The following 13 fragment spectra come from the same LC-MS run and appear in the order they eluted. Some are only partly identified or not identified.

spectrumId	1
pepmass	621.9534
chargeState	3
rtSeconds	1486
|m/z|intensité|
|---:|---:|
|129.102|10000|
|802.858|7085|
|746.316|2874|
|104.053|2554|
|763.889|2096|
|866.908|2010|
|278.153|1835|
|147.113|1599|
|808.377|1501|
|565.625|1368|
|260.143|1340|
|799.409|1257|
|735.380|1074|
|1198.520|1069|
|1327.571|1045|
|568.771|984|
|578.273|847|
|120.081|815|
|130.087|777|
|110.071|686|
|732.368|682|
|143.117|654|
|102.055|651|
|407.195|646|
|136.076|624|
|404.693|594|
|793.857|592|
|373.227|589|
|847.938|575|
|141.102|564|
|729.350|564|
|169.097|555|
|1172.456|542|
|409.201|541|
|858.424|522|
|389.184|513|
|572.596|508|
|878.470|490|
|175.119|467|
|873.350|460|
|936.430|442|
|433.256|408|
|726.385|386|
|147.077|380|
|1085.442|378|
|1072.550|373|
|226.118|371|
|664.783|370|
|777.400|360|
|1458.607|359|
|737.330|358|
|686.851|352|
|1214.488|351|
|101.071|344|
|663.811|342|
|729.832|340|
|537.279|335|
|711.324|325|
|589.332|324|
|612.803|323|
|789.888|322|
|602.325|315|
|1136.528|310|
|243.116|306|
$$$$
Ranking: {"MKIYRPSDTCFDEMK": 0.99}
Modifications: none
Theoretical neutral mass: 1862.8365 Da
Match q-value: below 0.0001
Protein's organism: Akkermansia muciniphila
Observed mass: 1862.838 Da
What each peak is: 102.055 E immonium, 104.053 M immonium, 120.081 F immonium, 129.102 y1-H2O, 130.087 y1-NH3, 136.076 Y immonium, 147.113 y1, 243.116 b2-NH3, 260.143 b2, 278.153 y2, 373.227 b3, 389.184 y3-H2O, 407.195 y3, 433.256 internal IYR, 578.273 y14^3+, 664.783 y11^2+, 746.316 y12^2+, 793.857 b13^2+, 802.858 y13^2+, 866.908 y14^2+, 873.350 y7, 1172.456 y10

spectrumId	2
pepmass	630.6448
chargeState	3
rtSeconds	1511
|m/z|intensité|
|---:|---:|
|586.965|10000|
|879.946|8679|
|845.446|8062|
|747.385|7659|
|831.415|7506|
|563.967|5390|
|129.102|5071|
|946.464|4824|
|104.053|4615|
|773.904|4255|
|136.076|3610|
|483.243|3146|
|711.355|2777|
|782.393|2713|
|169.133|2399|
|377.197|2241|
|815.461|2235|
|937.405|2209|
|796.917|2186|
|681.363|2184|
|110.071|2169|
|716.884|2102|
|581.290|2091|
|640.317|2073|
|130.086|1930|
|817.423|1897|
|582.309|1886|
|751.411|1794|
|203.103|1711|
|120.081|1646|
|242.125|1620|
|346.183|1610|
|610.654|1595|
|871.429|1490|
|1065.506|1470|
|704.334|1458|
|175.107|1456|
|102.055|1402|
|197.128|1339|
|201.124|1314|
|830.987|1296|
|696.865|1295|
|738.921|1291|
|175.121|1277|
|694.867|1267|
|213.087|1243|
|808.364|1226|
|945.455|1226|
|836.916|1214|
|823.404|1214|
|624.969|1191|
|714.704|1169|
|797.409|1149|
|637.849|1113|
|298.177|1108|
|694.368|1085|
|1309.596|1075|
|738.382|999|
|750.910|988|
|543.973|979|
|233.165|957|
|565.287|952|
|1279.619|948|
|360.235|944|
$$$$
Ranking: {"MPDNATEKIRELDAMR": 0.90}
Modifications: none
Theoretical neutral mass: 1888.9135 Da
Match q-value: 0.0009
Protein's organism: Akkermansia muciniphila
Observed mass: 1888.913 Da
What each peak is: 102.055 E immonium, 104.053 M immonium, 175.121 y1, 377.197 y3, 586.965 y15^3+, 624.969 precursor-NH3^3+, 681.363 y11^2+, 716.884 y12^2+, 773.904 y13^2+, 831.415 y14^2+, 871.429 y15-NH3^2+, 879.946 y15^2+
Probably mixed in: TTPVTITLKEMSDDGKR, charge 3, m/z 631.33; its peaks: 203.103 b2, 360.235 y3, 808.364 y7, 937.405 y8, 1065.506 y9

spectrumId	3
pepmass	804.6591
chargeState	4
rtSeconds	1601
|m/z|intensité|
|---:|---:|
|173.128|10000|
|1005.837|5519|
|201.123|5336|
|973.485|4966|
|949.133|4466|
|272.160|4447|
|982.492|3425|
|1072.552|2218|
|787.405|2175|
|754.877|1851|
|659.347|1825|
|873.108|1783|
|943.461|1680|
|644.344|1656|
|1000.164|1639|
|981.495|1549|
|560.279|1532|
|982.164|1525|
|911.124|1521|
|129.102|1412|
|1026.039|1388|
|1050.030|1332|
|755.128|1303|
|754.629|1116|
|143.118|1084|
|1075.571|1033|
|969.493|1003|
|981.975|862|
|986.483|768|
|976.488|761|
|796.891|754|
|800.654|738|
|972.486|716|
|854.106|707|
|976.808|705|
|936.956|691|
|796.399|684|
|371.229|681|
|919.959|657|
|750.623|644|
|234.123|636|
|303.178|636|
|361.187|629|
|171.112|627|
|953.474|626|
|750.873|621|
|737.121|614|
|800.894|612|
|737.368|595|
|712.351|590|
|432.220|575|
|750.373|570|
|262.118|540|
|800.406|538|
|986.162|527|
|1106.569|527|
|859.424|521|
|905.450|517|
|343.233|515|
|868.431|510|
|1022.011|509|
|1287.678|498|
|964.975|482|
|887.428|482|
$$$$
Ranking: {"TVAVNNGPNHLHGGIQGFDSKVWQVQEAGR": 0.99}
Modifications: none
Theoretical neutral mass: 3214.6020 Da
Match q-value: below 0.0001
Protein's organism: Akkermansia muciniphila
Observed mass: 3214.607 Da
What each peak is: 143.118 internal VA-CO, 171.112 internal VA, 173.128 a2, 201.123 b2, 272.160 b3, 303.178 y3, 343.233 a4, 371.229 b4, 432.220 y4, 560.279 y5, 644.344 y11^2+, 659.347 y6, 754.629 y28^4+, 754.877 y28^4+ 13C, 755.128 y28^4+ 13C2, 787.405 y7, 800.406 precursor-NH3^4+, 800.654 precursor-NH3^4+ 13C, 854.106 y23^3+, 859.424 y15-NH3^2+, 873.108 y24^3+, 911.124 y25^3+, 949.133 y26^3+, 964.975 b19^2+, 972.486 y18-H2O^2+, 973.485 y8, 981.495 y18^2+, 982.164 y27^3+, 982.492 y27^3+ 13C, 986.483 b10-H2O, 1005.837 y28^3+, 1050.030 y19^2+, 1072.552 y9, 1106.569 y20^2+, 1287.678 y11

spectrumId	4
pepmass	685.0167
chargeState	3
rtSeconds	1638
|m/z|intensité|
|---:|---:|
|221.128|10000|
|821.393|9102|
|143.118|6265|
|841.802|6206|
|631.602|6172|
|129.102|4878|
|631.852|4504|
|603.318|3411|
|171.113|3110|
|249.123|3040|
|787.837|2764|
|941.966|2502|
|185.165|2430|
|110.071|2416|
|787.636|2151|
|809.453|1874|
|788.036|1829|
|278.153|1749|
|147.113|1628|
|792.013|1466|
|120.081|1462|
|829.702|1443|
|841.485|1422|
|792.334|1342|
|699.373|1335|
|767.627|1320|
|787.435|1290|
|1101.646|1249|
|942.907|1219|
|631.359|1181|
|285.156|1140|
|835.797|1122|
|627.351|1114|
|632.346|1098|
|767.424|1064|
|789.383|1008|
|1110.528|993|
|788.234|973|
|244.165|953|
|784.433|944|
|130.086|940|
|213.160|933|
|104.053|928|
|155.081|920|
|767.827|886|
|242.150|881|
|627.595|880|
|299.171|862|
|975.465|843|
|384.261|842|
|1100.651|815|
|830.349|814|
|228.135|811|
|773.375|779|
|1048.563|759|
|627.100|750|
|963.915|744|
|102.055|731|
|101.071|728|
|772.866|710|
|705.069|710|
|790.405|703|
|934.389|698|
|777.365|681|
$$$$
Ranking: {"AVAGLPPEHAPEFMEAMKK": 0.90}
Modifications: none
Theoretical neutral mass: 2052.0173 Da
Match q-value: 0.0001
Protein's organism: Akkermansia muciniphila
Observed mass: 2052.028 Da
What each peak is: 102.055 E immonium, 104.053 M immonium, 110.071 H immonium, 120.081 F immonium, 129.102 y1-H2O, 130.086 y1-NH3, 143.118 a2, 147.113 y1, 171.113 b2, 228.135 internal VAG, 242.150 b3, 299.171 b4, 772.866 y13^2+, 821.393 y14^2+, 941.966 y17^2+, 1110.528 y9

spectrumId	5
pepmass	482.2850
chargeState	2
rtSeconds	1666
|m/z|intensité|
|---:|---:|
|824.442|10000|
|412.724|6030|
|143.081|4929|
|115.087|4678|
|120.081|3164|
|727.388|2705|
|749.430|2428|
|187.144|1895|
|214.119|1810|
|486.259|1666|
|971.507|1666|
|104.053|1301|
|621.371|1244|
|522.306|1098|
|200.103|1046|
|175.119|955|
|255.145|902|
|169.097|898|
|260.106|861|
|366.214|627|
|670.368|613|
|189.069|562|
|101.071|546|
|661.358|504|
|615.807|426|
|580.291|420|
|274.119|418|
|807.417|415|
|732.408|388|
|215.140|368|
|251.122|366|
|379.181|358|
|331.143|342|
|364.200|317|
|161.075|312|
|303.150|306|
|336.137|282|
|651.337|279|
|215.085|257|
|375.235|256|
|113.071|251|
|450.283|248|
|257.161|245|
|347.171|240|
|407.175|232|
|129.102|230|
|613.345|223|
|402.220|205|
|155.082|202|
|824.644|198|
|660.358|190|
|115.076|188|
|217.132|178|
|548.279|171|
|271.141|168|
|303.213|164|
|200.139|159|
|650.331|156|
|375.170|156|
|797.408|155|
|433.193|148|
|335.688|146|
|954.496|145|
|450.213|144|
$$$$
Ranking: {"TLQVFTVR": 0.99}
Modifications: none
Theoretical neutral mass: 962.5549 Da
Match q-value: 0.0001
Protein's organism: Akkermansia muciniphila
Observed mass: 962.555 Da
What each peak is: 101.071 Q immonium, 120.081 F immonium, 175.119 y1, 187.144 a2, 215.140 b2, 257.161 y2-NH3, 366.214 y6-H2O^2+, 375.235 y3, 522.306 y4, 621.371 y5, 732.408 y6-NH3, 749.430 y6
Probably mixed in: AAAAGMFPGGYFKR, charge 3, m/z 481.91; its peaks: 143.081 b2, 214.119 b3, 303.213 y2, 450.283 y3, 613.345 y4, 670.368 y5, 727.388 y6, 824.442 y7, 971.507 y8

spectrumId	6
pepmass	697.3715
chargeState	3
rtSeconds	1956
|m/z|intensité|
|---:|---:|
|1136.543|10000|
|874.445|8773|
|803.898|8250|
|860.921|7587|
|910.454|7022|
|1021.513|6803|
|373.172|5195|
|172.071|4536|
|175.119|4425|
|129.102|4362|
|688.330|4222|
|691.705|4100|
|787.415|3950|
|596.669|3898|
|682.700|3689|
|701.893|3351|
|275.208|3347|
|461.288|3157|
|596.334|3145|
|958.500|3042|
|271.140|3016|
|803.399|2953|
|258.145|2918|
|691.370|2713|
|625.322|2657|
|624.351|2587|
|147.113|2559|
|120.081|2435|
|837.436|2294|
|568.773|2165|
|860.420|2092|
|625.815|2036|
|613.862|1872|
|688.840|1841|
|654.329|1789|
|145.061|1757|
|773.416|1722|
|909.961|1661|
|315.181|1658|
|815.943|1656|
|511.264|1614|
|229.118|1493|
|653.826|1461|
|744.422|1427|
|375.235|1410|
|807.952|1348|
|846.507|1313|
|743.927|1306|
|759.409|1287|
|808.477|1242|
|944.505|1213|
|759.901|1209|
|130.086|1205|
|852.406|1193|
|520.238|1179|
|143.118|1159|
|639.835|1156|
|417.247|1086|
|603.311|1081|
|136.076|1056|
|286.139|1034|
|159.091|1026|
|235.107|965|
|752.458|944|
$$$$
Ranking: {"TSDRIDFVGGIRGLGELER": 0.90}
Modifications: none
Theoretical neutral mass: 2089.0916 Da
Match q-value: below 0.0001
Protein's organism: Akkermansia muciniphila
Observed mass: 2089.093 Da
What each peak is: 120.081 F immonium, 175.119 y1, 417.247 y3, 596.334 y16^3+, 596.669 y16^3+ 13C, 603.311 y5, 688.330 b6, 691.370 precursor-H2O^3+, 691.705 precursor-NH3^3+, 701.893 y13^2+, 759.409 y14^2+, 773.416 y7, 815.943 y15^2+, 837.436 b16^2+, 958.500 b18^2+
Probably mixed in: SGLDFSYYWKK, charge 2, m/z 697.34; its peaks: 145.061 b2, 147.113 y1, 258.145 b3, 275.208 y2, 373.172 b4, 461.288 y3, 520.238 b5, 624.351 y4, 787.415 y5, 874.445 y6, 1021.513 y7, 1136.543 y8

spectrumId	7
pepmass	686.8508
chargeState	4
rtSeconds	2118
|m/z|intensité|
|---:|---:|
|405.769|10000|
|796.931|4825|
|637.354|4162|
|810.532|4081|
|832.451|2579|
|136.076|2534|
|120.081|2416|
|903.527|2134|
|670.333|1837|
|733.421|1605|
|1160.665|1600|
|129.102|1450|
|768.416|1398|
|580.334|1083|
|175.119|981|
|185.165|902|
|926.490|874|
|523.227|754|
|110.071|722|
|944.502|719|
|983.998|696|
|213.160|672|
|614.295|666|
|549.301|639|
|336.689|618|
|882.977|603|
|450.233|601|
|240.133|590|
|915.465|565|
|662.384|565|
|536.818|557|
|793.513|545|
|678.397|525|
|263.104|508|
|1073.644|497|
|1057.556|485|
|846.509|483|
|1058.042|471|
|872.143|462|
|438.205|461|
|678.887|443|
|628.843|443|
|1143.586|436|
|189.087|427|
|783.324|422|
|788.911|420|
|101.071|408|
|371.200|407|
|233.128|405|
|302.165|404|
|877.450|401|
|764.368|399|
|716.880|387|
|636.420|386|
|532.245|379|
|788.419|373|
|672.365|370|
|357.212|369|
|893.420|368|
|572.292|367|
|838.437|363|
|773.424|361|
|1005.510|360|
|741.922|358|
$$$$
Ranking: {"QKNPYFDSTAGYVNSFDPGILVRR": 0.99}
Modifications: none
Theoretical neutral mass: 2743.3718 Da
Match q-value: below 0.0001
Protein's organism: Akkermansia muciniphila
Observed mass: 2743.374 Da
What each peak is: 101.071 a1, 120.081 b2-H2O^2+, 136.076 Y immonium, 175.119 y1, 185.165 internal LV-CO, 189.087 internal ST, 213.160 internal LV, 240.133 b2-NH3, 263.104 internal FD, 371.200 b3, 405.769 y7^2+, 438.205 b7-H2O^2+, 532.245 b9-H2O^2+, 536.818 y9^2+, 580.334 y10^2+, 614.295 b5-NH3, 628.843 y11-NH3^2+, 636.420 internal PGILVR, 637.354 y11^2+, 768.416 y13^2+, 788.419 y14-NH3^2+, 793.513 y7-NH3, 796.931 y14^2+, 810.532 y7, 832.451 y15^2+, 882.977 y16^2+, 893.420 b7, 915.465 precursor^3+, 926.490 y17^2+, 983.998 y18^2+

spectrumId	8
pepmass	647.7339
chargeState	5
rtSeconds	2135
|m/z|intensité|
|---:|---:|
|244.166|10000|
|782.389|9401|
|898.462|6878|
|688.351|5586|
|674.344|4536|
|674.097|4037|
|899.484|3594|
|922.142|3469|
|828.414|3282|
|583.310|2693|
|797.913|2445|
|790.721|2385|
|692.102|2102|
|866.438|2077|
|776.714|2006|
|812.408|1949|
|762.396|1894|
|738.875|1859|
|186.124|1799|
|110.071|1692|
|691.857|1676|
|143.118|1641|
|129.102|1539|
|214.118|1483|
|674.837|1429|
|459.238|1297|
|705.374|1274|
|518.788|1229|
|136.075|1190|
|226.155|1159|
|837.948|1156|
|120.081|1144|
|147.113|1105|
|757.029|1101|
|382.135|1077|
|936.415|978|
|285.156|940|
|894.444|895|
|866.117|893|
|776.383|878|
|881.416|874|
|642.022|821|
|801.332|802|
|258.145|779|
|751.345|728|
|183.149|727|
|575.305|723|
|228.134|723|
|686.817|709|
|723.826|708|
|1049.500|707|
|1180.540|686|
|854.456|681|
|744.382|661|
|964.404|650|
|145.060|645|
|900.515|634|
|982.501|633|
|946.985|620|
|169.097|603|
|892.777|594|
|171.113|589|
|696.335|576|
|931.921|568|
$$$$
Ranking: {"SGLNVAPIITHRLPYTEFREGFEAMNSGK": 0.90}
Modifications: none
Theoretical neutral mass: 3233.6292 Da
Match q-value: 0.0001
Protein's organism: Akkermansia muciniphila
Observed mass: 3233.633 Da
What each peak is: 110.071 H immonium, 120.081 F immonium, 129.102 y1-H2O, 136.075 Y immonium, 145.060 b2, 147.113 y1, 186.124 y2-H2O, 258.145 b3, 285.156 internal GLN, 686.817 y12^2+, 751.345 y13^2+, 757.029 y19^3+, 790.721 y20^3+, 828.414 y21^3+, 866.117 y22^3+, 898.462 y23^3+, 922.142 y24^3+, 931.921 y16^2+

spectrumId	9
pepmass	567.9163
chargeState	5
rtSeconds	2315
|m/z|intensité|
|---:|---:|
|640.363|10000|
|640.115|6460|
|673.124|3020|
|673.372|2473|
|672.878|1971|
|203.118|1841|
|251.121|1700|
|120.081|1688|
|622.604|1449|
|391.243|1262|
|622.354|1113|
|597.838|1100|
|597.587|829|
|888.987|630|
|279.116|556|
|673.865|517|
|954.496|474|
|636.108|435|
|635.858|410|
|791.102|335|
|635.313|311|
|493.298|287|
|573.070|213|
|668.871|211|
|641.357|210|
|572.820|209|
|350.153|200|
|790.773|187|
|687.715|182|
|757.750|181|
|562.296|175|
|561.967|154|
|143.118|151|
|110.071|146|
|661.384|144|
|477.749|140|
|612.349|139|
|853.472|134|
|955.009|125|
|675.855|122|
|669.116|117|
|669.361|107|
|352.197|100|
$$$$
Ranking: {"FMAVVARPEEIDRVLVNDLHRLSR": 0.90}
Modifications: none
Theoretical neutral mass: 2834.5338 Da
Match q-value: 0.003
Protein's organism: Akkermansia muciniphila
Observed mass: 2834.545 Da
What each peak is: 110.071 H immonium, 120.081 F immonium, 251.121 a2, 279.116 b2, 350.153 b3, 391.243 y6^2+, 493.298 y12^3+, 612.349 y15^3+, 661.384 y11^2+, 687.715 y17^3+

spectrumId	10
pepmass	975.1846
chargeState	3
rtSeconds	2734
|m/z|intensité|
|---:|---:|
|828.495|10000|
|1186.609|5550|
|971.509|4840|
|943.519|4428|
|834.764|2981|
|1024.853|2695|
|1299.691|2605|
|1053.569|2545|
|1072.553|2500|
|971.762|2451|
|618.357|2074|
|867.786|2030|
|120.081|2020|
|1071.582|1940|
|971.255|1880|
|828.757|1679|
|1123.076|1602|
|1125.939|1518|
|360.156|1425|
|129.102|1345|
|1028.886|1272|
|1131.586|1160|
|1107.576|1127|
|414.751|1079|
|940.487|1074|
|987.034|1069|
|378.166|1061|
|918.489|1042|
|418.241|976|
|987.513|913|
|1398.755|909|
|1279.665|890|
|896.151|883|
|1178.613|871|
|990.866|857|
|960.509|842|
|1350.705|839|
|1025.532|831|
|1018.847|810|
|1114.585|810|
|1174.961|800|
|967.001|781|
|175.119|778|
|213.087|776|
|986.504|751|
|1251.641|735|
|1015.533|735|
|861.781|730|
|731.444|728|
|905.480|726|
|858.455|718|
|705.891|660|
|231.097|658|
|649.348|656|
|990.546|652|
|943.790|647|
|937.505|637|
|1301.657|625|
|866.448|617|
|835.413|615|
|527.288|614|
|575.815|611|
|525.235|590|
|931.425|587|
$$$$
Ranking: {"DGARPTGTAILPFLYATAFDTGKSPVTR": 0.90}
Modifications: none
Theoretical neutral mass: 2922.5240 Da
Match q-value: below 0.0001
Protein's organism: Akkermansia muciniphila
Observed mass: 2922.532 Da
What each peak is: 120.081 F immonium, 175.119 y1, 527.288 b11^2+, 575.815 b12^2+, 649.348 b13^2+, 705.891 b14^2+, 940.487 b10, 960.509 y9, 1053.569 b11, 1107.576 y10, 1178.613 y11, 1279.665 y12, 1350.705 y13
Probably mixed in: ETFFYKDGIVEFVRQLGTNKEVINEDPISISGVR, charge 4, m/z 975.76; its peaks: 231.097 b2, 378.166 b3, 418.241 y4, 525.235 b4, 618.357 y6, 731.444 y7, 828.495 y8, 931.425 b7, 943.519 y9, 1186.609 y11, 1299.691 y12, 1398.755 y13

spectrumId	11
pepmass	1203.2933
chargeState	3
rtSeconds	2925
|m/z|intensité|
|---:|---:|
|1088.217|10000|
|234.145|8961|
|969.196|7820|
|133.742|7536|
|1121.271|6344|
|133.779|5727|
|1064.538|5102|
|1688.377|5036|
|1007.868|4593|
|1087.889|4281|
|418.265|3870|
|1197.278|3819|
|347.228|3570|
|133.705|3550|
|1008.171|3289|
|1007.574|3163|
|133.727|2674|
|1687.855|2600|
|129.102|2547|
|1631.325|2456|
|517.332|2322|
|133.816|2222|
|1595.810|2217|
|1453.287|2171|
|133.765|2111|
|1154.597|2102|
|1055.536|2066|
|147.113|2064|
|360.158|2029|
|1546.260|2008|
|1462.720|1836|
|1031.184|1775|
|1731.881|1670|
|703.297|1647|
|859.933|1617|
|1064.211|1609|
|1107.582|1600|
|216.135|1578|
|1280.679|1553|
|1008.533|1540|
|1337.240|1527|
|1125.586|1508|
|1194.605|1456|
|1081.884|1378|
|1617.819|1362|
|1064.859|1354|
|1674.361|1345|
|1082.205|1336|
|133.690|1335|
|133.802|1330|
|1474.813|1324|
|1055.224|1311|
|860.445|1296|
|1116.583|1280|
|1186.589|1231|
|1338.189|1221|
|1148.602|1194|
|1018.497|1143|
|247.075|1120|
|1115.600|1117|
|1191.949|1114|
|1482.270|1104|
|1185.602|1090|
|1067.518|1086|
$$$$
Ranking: {"MDILDDPVRMYLKQMGQVSLLTREEEVAISK": 0.90}
Modifications: none
Theoretical neutral mass: 3606.8460 Da
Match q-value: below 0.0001
Protein's organism: Akkermansia muciniphila
Observed mass: 3606.858 Da
What each peak is: 129.102 y1-H2O, 147.113 y1, 216.135 y2-H2O, 234.145 y2, 247.075 b2, 347.228 y3, 360.158 b3, 418.265 y4, 517.332 y5, 703.297 b6, 859.933 b14^2+, 1067.518 b18^2+, 1121.271 y29^3+, 1197.278 precursor-H2O^3+, 1453.287 y25^2+, 1462.720 b12, 1474.813 y13, 1546.260 b26^2+, 1595.810 b27^2+, 1631.325 b28^2+, 1687.855 b29^2+

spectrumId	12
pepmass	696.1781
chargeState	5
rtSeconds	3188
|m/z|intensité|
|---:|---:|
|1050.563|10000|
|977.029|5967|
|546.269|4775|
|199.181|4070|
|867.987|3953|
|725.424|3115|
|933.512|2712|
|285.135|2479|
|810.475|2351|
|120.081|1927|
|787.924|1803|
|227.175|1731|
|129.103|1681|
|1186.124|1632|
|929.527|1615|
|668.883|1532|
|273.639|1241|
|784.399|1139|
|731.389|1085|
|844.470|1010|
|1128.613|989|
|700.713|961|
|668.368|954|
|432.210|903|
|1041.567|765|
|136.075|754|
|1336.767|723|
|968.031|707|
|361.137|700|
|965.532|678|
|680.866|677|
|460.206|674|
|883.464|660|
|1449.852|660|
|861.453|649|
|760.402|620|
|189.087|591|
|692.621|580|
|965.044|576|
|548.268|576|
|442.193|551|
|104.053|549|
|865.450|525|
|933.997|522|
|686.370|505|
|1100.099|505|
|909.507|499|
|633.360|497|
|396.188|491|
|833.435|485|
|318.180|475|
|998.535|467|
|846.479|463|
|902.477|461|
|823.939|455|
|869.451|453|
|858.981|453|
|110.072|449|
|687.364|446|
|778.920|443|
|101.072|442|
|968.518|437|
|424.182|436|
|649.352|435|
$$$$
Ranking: {"FHPSVNLGILKFLGFEQVFKNSLTTLPMGGGK": 0.60}
Observed mass: 3475.854 Da
What each peak is: 101.072 Q immonium, 104.053 M immonium, 110.072 H immonium, 120.081 F immonium, 129.103 y1-H2O, 273.639 y6^2+, 285.135 b2, 318.180 y4, 546.269 y6, 668.883 b12-NH3^2+, 725.424 b13-NH3^2+, 760.402 y8, 861.453 y9, 965.532 b9, 968.518 y18-H2O^2+, 1449.852 b13-NH3

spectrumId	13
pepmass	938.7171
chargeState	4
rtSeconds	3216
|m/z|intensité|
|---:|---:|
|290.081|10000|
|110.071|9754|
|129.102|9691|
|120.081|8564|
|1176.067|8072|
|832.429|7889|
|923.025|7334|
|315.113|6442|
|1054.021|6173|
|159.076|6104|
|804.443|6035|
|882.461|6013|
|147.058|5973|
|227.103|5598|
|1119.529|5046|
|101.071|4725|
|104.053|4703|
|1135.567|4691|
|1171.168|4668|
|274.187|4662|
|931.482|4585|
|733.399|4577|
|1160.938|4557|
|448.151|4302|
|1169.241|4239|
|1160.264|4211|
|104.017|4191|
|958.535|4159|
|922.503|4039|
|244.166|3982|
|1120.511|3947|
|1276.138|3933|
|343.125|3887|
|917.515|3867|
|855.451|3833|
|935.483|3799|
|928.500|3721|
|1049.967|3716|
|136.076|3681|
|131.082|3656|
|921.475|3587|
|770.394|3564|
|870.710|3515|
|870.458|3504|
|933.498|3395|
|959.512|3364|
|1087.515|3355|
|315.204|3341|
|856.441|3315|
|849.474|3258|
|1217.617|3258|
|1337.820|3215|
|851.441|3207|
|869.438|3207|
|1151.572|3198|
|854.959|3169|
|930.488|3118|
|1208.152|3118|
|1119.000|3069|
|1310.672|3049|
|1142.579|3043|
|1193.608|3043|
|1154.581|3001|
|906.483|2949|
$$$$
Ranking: {"LQSGEMGVKGALQAAIDESSINSTFDELSDMVIAPK": 0.60}
Observed mass: 3750.839 Da
What each peak is: 101.071 Q immonium, 104.053 M immonium, 120.081 F immonium, 129.102 y1-H2O, 244.166 y2, 315.204 y3, 930.488 b9, 1135.567 b23-NH3^2+, 1154.581 b12-NH3, 1217.617 y11

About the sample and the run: The sample derives from Akkermansia muciniphila ATCC BAA-835. Recorded for this sample: strain: MucT (ATCC BAA-835); material: cells; medium: basal medium; treatment: vehicle control; time: 12 h. Enzymatic digestion was performed using trypsin. Peptides were fragmented with HCD and the spectra were recorded on Orbitrap Exploris 480.